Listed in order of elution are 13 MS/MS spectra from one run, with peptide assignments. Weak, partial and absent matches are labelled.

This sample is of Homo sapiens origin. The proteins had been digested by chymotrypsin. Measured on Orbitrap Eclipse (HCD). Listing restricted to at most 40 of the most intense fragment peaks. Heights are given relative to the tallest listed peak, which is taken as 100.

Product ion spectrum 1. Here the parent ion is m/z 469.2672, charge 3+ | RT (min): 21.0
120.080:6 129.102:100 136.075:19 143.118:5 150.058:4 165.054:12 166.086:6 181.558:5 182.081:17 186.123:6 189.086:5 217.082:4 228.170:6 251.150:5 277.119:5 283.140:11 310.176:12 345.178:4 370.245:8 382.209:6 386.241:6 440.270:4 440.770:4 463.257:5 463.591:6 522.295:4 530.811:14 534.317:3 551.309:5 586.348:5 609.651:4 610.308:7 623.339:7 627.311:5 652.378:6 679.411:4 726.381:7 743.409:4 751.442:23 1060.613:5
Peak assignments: 136.075 [Imm-Y], 182.081 [y1], 530.811 [y10++], 310.176 [y2], 283.140 [int. PGQ], 370.245 [int. VKAA], 726.381 [b7], 382.209 [int. PGQV], 551.309 [y5], 627.311 [b6], 1060.613 [y10], 463.257 [b9++], 679.411 [y6], 345.178 [b3], 522.295 [y10-NH3++]
Best hit: KSEPGQVKAAVKY selected as M+1 (0.99)
Modifications: none

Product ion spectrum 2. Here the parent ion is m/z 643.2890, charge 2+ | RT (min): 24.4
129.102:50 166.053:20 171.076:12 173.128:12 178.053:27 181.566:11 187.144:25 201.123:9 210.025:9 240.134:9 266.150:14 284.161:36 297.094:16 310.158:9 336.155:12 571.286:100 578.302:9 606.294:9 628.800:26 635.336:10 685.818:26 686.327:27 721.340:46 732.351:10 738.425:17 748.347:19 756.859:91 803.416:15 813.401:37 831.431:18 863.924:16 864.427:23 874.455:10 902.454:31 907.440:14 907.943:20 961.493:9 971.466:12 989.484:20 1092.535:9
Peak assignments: 813.401 [b7-H2O], 902.454 [b8], 989.484 [b9], 166.053 [y1], 831.431 [b7], 297.094 [y2], 803.416 [a7], 971.466 [b9-H2O], 874.455 [a8], 732.351 [b6], 961.493 [a9]
Best hit: VC(cam)QRSTVASMM(ox) (0.85); VC(cam)QRSTVASM(ox)M (0.10)
Modifications: carbamidomethylation on C2 and oxidation on M11

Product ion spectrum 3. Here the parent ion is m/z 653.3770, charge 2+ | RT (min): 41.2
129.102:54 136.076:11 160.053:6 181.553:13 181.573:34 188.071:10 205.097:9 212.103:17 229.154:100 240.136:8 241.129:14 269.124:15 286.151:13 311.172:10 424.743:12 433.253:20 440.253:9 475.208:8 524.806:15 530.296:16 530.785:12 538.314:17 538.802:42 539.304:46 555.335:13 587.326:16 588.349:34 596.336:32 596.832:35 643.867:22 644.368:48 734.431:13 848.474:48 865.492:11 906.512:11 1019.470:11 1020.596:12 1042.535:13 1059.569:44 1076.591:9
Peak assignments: 229.154 [y2], 848.474 [b7-NH3], 644.368 [p-NH3++], 539.304 [b9++ M+1], 1059.569 [b9-NH3], 538.802 [b9++], 588.349 [y10++], 643.867 [p-H2O++], 433.253 [b7++], 212.103 [int. NP], 538.314 [b4-NH3], 587.326 [b10++], 269.124 [b2-NH3], 555.335 [b4], 286.151 [b2], 734.431 [b6-NH3], 424.743 [b7-NH3++], 865.492 [b7], 906.512 [y8], 311.172 [int. PVN], 1076.591 [b9], 440.253 [y4]
Best hit: ERLRPVNPNPL selected as M+1 (0.99)
Modifications: none

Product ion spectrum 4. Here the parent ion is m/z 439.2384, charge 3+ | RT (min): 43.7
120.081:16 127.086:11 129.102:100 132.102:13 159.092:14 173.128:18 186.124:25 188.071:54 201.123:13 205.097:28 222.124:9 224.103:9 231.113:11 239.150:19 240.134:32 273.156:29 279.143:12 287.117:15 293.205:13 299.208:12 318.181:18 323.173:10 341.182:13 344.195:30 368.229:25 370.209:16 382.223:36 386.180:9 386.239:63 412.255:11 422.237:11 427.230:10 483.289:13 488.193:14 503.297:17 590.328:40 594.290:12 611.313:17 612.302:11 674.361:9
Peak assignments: 386.239 [int. SGKL], 590.328 [y5], 240.134 [b2-NH3], 344.195 [y6++], 273.156 [int. SGK], 205.097 [y1], 239.150 [b2-H2O], 318.181 [y2], 503.297 [y4], 611.313 [b6-H2O], 370.209 [int. PSGK], 120.081 [b2-H2O++], 159.092 [Imm-W], 341.182 [b3-NH3], 483.289 [int. PSGKL], 299.208 [int. GKL], 612.302 [b6-NH3]
Best hit: QKTVDGPSGKLW (0.90)
Modifications: none

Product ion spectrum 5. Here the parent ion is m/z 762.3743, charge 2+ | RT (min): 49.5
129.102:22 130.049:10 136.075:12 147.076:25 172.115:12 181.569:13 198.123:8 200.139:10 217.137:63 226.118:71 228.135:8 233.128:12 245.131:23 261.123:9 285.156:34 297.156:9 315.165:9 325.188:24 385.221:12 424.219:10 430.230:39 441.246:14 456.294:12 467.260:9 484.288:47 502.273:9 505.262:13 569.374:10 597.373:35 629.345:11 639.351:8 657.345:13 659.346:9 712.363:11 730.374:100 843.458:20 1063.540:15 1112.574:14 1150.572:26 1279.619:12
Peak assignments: 730.374 [y7], 226.118 [int. PQ], 217.137 [a2], 430.230 [y4-H2O], 1150.572 [y11], 245.131 [b2], 129.102 [y1-H2O], 843.458 [y8], 1063.540 [y10], 505.262 [y5], 136.075 [Imm-Y], 1279.619 [y12], 712.363 [y7-H2O], 200.139 [y2-H2O], 198.123 [int. PQ-CO]
Best hit: MLESGYIPQGTEAK (0.90)
Modifications: none

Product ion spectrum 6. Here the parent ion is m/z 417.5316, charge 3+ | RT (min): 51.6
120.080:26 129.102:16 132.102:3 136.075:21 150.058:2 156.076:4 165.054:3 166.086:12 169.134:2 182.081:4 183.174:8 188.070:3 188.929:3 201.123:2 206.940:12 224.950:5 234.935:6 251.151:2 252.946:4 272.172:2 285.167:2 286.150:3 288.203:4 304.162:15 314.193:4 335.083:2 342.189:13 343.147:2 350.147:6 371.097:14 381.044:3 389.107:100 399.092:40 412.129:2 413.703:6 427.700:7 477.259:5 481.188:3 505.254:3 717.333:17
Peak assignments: 120.080 [Imm-F], 136.075 [Imm-Y], 717.333 [b6], 342.189 [b3], 166.086 [y1], 427.700 [b7++], 350.147 [int. PDH], 477.259 [a4], 314.193 [a3], 505.254 [b4], 481.188 [int. PDHM], 285.167 [b2]
Best hit: RQGYPDHMVF selected as M+1 (0.99)
Modifications: none

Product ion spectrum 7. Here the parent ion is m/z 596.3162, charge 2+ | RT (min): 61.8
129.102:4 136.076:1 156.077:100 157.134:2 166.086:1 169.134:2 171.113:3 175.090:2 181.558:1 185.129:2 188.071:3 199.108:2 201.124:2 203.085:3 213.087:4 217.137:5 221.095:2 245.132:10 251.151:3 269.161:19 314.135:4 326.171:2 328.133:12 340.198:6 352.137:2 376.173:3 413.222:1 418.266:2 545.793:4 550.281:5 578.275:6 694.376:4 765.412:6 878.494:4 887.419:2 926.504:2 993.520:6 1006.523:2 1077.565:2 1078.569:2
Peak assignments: 765.412 [y7], 993.520 [y9], 129.102 [y1-H2O], 694.376 [y6], 545.793 [y10++], 314.135 [b3], 878.494 [y8], 171.113 [a2], 199.108 [b2], 418.266 [y4]
Best hit: TPDLAFEATVK (0.90)
Modifications: none

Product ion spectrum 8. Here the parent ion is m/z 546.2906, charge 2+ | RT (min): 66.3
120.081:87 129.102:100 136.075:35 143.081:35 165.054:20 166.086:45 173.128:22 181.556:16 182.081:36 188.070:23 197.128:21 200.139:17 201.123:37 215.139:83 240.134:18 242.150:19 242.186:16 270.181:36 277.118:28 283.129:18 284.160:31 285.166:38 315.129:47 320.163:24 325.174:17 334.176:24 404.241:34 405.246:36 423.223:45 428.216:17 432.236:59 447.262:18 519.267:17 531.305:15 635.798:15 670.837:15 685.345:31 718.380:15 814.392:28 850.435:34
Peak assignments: 120.081 [Imm-F], 315.129 [int. DQA], 166.086 [y1], 423.223 [y3], 143.081 [b2], 850.435 [y7], 277.118 [y2-H2O], 242.150 [b3], 428.216 [int. DQAL], 718.380 [y6-NH3]
Best hit: AAVDQALKEF (0.75); something else (0.25)

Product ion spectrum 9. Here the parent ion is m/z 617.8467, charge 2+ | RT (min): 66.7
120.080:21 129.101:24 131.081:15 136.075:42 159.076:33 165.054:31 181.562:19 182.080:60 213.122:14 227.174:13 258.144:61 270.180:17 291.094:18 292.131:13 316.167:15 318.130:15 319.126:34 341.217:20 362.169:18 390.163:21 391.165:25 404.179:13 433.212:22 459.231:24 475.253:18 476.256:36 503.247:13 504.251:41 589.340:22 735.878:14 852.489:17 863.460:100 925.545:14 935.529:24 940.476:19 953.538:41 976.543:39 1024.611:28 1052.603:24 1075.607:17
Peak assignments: 863.460 [y7], 258.144 [b3], 182.080 [y1], 136.075 [Imm-Y], 953.538 [b9], 976.543 [y8], 159.076 [b2], 1024.611 [a10], 935.529 [b9-H2O], 1052.603 [b10], 1075.607 [y9], 852.489 [b8], 131.081 [a2], 925.545 [a9]
Best hit: SAVLPRVETVY selected as M+1 (0.99)
Modifications: none

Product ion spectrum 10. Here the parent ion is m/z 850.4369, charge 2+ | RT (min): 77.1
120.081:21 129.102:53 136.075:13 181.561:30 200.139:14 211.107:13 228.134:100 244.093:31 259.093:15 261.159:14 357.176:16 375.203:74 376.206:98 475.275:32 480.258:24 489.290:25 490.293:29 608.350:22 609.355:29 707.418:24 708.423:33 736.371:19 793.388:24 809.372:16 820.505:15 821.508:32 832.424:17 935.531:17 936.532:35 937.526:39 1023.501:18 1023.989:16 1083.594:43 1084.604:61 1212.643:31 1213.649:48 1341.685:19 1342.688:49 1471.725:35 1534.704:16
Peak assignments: 228.134 [b2], 936.532 [y8 M+1], 708.423 [y6 M+1], 821.508 [y7 M+1], 609.355 [y5 M+1], 707.418 [y6], 480.258 [y4], 608.350 [y5], 120.081 [Imm-F], 935.531 [y8], 357.176 [b3], 820.505 [y7], 200.139 [a2], 136.075 [Imm-Y], 211.107 [b2-NH3]
Best hit: LNEEEFDIVKAARY selected as M+3 (0.99)
Modifications: none

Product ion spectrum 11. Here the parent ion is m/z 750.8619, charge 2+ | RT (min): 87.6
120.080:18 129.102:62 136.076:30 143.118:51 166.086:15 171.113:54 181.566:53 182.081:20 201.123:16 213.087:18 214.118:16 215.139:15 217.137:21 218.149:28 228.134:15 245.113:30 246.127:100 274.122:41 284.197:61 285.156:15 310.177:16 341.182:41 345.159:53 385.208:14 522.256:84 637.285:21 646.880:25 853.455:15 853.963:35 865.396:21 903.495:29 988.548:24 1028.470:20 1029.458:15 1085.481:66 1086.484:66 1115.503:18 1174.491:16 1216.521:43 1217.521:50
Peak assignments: 522.256 [y4], 1086.484 [y9 M+1], 1085.481 [y9], 284.197 [b3], 171.113 [b2], 143.118 [a2], 1217.521 [y10 M+1], 1216.521 [y10], 341.182 [int. PDK], 136.076 [Imm-Y], 865.396 [y7], 637.285 [y5], 182.081 [y1], 310.177 [y2]
Best hit: GIIMGYIDDPDKY selected as M+1 (0.99)
Modifications: none

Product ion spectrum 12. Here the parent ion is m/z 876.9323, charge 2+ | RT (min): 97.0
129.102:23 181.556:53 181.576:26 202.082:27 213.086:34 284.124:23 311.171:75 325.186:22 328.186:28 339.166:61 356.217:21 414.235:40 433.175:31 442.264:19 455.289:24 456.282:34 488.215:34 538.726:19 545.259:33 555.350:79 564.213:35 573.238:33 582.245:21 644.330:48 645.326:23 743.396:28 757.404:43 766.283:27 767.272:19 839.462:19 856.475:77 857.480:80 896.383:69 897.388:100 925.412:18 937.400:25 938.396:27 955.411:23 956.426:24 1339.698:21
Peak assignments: 897.388 [y8 M+1], 857.480 [b8 M+1], 856.475 [b8], 896.383 [y8], 644.330 [b6], 757.404 [b7], 564.213 [int. PDYGM], 456.282 [int. KDVL], 545.259 [b5], 433.175 [int. PDYG], 328.186 [int. DVL], 284.124 [b3-H2O], 442.264 [int. VKDV], 839.462 [b8-NH3]
Best hit: DSVKDVLVPDYGMSNL selected as M+1 (0.90)
Modifications: none

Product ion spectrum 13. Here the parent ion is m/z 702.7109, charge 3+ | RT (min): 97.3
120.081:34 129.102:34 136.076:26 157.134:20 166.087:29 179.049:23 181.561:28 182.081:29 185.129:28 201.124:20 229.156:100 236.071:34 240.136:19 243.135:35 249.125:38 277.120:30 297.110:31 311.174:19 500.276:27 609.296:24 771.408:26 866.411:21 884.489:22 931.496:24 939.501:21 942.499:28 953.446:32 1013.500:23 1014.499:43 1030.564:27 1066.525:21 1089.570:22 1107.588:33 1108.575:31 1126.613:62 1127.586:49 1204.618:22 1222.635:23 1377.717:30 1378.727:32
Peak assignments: 229.156 [y2], 1126.613 [y10], 1108.575 [b10], 500.276 [b4], 771.408 [y7], 609.296 [int. PPGVEE], 884.489 [y8], 1204.618 [b11-NH3], 240.136 [b2-H2O]
Best hit: EKELPPGVEELLNKGQDPL selected as M+1 (0.90)
Modifications: none